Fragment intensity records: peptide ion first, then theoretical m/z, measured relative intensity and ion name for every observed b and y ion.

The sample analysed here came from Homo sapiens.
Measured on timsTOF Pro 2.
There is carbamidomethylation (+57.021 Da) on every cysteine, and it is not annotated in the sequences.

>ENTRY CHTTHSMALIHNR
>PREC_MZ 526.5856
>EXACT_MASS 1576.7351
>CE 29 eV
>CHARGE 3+
#peak_mz;relative abundance;Ion
426.221;0.500;y3
428.165;1.000;b7^2
520.226;0.875;b9^2
539.305;0.463;y4
652.389;0.198;y5
723.426;0.390;y6
724.283;0.551;b6
854.466;0.537;y7
926.361;0.544;b8
941.499;0.184;y8

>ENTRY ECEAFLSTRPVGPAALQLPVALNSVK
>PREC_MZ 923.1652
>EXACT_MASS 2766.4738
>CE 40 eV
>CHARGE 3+
#peak_mz;relative abundance;Ion
290.081;0.425;b2
414.253;0.444;y8^2
490.160;0.322;b4
591.366;0.218;y11^2
631.377;0.472;y6
637.229;0.397;b5
674.322;0.631;b12^2
750.313;0.214;b6
793.885;0.250;b15^2
827.499;1.000;y8
837.345;0.369;b7
837.501;0.266;y17^2
850.427;0.349;b16^2
914.457;0.393;b17^2
940.583;0.337;y9
966.075;0.552;y19^2
970.999;0.290;b18^2
1009.591;0.083;y20^2
1066.134;0.238;y21^2
1068.641;0.353;y10
1094.494;0.036;b9
1139.668;0.417;y22^2
1175.186;0.433;y23^2
1181.725;0.131;y11
1239.708;0.230;y24^2
1252.762;0.175;y12
1290.615;0.218;b11

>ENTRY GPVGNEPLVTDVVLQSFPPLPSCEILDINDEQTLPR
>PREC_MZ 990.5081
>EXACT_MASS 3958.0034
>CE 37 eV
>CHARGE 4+
#peak_mz;relative abundance;Ion
272.172;0.494;y2
311.171;0.333;b4
385.256;0.266;y3
486.303;0.322;y4
600.796;0.288;y10^2
614.362;0.352;y5
651.310;0.172;b7
657.338;0.180;y11^2
743.405;0.352;y6
764.394;0.322;b8
858.417;0.311;y14^2
858.432;0.206;y7
863.462;0.251;b9
950.459;0.389;y16^2
964.510;0.183;b10
972.474;0.281;y8
1055.528;0.348;y18^2
1079.537;0.150;b11
1085.559;0.262;y9
1104.054;1.000;y19^2
1177.589;0.367;y20^2
1178.605;0.101;b12
1200.585;0.210;y10
1221.104;0.251;y21^2
1277.674;0.318;b13
1285.134;0.307;y22^2
1313.670;0.034;y11
1390.758;0.165;b14
1498.258;0.034;y26^2
1518.816;0.356;b15

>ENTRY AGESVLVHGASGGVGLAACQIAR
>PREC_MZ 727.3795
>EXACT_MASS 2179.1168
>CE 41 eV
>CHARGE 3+
#peak_mz;relative abundance;Ion
246.156;0.054;y2
258.108;0.050;b3
324.168;0.072;y5^2
345.140;0.030;b4
359.240;0.034;y3
359.687;0.100;y6^2
395.205;0.032;y7^2
397.214;0.026;b8^2
425.725;0.035;b9^2
444.209;0.042;b5
451.747;0.015;y8^2
480.258;0.031;y9^2
487.299;0.139;y4
504.759;0.046;b11^2
533.270;0.032;b12^2
557.293;0.049;b6
558.303;0.004;y11^2
561.781;0.051;b13^2
611.315;0.040;b14^2
630.330;0.016;y13^2
639.826;0.143;b15^2
647.329;0.025;y5
656.361;0.021;b7
694.359;0.025;y15^2
696.367;0.049;b16^2
718.366;0.212;y6
731.886;0.041;b17^2
762.889;0.070;y16^2
767.405;0.024;b18^2
789.404;1.000;y7
793.420;0.082;b8
812.423;0.026;y17^2
847.420;0.040;b19^2
850.442;0.096;b9
868.965;0.031;y18^2
902.488;0.102;y8
918.499;0.042;y19^2
921.479;0.098;b10
959.509;0.134;y9
962.015;0.047;y20^2
1008.511;0.034;b11
1026.536;0.037;y21^2
1055.047;0.039;y22^2
1058.578;0.035;y10
1065.532;0.065;b12
1115.599;0.019;y11
1122.554;0.183;b13
1172.620;0.012;y12
1221.622;0.042;b14
1259.652;0.019;y13
1278.644;0.107;b15
1330.690;0.019;y14
1387.711;0.029;y15
1391.728;0.004;b16
1462.765;0.020;b17
1524.770;0.030;y16
1533.802;0.008;b18
1623.838;0.023;y17

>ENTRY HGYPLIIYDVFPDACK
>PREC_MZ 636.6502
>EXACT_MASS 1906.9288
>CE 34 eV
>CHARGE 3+
#peak_mz;relative abundance;Ion
295.634;0.476;y5^2
307.143;0.267;y2
341.190;0.318;b6^2
358.151;0.375;b3
369.168;0.318;y6^2
378.181;0.176;y3
397.732;0.521;b7^2
455.204;0.436;b4
479.263;0.473;b8^2
493.208;0.324;y4
536.777;0.355;b9^2
568.288;0.233;b5
590.260;1.000;y5
681.372;0.676;b6
737.329;0.507;y6
794.456;0.662;b7
836.397;0.331;y7
881.419;0.128;b15^2
951.424;0.152;y8
957.519;0.199;b8
1072.546;0.226;b9
1114.487;0.203;y9
1171.615;0.139;b10
1227.571;0.169;y10
1318.683;0.341;b11

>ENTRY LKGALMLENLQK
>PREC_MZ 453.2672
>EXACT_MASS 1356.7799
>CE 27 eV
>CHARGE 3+
#peak_mz;relative abundance;Ion
299.208;0.430;b3
483.329;0.391;b5
502.298;1.000;y4
614.369;0.589;b6
631.341;0.318;y5
727.453;0.305;b7
744.425;0.814;y6
875.466;0.384;y7

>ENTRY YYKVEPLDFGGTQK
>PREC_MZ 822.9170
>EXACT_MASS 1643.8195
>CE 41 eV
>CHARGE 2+
#peak_mz;relative abundance;Ion
327.134;0.838;b2
455.229;0.486;b3
554.297;0.714;b4
637.330;0.562;y6
683.340;0.676;b5
752.357;0.590;y7
780.393;0.438;b6
962.494;0.467;y9
1008.504;0.905;b8
1091.537;1.000;y10
1190.605;0.524;y11
1318.700;0.409;y12

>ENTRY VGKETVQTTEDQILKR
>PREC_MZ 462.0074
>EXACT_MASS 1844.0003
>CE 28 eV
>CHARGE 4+
#peak_mz;relative abundance;Ion
303.214;0.557;y2
414.235;0.340;b4
416.298;0.453;y3
451.259;0.788;y7^2
501.783;0.842;y8^2
515.282;0.882;b5
529.382;0.345;y4
552.306;0.896;y9^2
614.351;0.438;b6
657.441;0.197;y5
716.394;0.291;y12^2
742.409;0.291;b7
772.468;1.000;y6
901.510;0.552;y7
1002.558;0.108;y8
1231.664;0.182;y10

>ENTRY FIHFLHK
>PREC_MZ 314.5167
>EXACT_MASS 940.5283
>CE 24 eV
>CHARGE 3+
#peak_mz;relative abundance;Ion
261.160;0.576;b2
284.172;0.611;y2
341.195;1.000;y5^2
397.256;0.468;y3
398.219;0.432;b3
544.324;0.496;y4
658.371;0.302;b5
681.383;0.381;y5

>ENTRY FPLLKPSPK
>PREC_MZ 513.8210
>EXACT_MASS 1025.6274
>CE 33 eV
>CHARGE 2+
#peak_mz;relative abundance;Ion
244.166;0.169;y2
245.128;0.353;b2
331.198;0.353;y3
358.213;0.219;b3
428.250;0.172;y4
471.297;0.222;b4
556.345;0.630;y5
599.392;0.147;b5
669.429;0.933;y6
782.513;1.000;y7
783.476;0.353;b7
879.566;0.231;y8

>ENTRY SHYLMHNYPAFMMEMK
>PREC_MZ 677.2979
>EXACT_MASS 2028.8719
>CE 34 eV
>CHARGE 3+
#peak_mz;relative abundance;Ion
225.098;0.125;b2
278.153;0.191;y2
385.176;0.569;b6^2
388.162;0.120;b3
407.196;0.098;y3
442.198;1.000;b7^2
492.721;0.284;y8^2
501.246;0.272;b4
523.729;0.589;b8^2
538.236;0.147;y4
572.256;0.183;b9^2
574.253;0.145;y9^2
607.774;0.197;b10^2
631.274;0.104;y10^2
632.286;0.293;b5
669.277;0.129;y5
681.308;0.185;b11^2
699.804;0.096;y11^2
746.829;0.151;b12^2
765.324;0.270;y12^2
769.345;0.390;b6
812.349;0.176;b13^2
816.345;0.201;y6
821.866;0.135;y13^2
883.388;0.156;b7
887.382;0.262;y7
903.398;0.156;y14^2
984.435;0.737;y8
1046.451;0.180;b8
1143.504;0.017;b9
1147.498;0.048;y9
1261.541;0.141;y10
1398.600;0.125;y11

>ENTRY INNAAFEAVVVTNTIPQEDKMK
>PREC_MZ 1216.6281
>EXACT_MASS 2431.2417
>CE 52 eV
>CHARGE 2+
#peak_mz;relative abundance;Ion
406.248;0.224;y3
484.251;1.000;b5
831.400;0.552;b8
875.429;0.595;y7
930.468;0.689;b9
1029.536;0.284;b10
1089.561;0.646;y9
1229.652;0.509;b12

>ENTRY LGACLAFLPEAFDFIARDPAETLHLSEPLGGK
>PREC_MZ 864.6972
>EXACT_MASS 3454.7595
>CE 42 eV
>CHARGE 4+
#peak_mz;relative abundance;Ion
402.181;0.675;b4
469.259;1.000;y9^2
471.293;0.512;y5
515.265;0.634;b5
586.302;0.862;b6
600.335;0.764;y6
724.891;0.610;y14^2
733.370;0.699;b7
846.454;0.805;b8
860.455;0.521;y16^2
937.510;0.398;y9
1072.550;0.691;b10
1192.616;0.488;y22^2
1203.594;0.390;b22^2
1260.136;0.081;b23^2
1305.664;0.480;y24^2
1351.722;0.553;y13
1362.206;0.154;y25^2